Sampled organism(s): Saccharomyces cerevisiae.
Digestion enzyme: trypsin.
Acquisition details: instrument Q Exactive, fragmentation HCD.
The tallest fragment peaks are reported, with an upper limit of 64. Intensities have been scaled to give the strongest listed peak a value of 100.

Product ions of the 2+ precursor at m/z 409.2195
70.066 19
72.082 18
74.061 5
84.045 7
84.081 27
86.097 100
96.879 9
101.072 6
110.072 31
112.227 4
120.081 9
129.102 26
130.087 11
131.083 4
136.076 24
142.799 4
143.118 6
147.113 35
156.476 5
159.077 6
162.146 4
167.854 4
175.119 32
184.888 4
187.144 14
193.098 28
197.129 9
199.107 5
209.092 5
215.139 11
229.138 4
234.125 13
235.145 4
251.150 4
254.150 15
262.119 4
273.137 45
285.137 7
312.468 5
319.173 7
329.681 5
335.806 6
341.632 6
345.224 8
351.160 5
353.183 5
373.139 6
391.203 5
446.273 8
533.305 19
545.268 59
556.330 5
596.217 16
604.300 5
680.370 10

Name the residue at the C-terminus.
Arginine [R].

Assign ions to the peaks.
175.119: y(1)+, 345.224: y(3)+, 446.273: y(4)+, 533.305: y(5)+, 680.370: y(6)+, 285.137: b(2)+, 72.082: immonium V, 74.061: immonium T, 110.072: immonium H, 120.081: immonium F

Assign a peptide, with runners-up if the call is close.
HFSTAVR [0.99]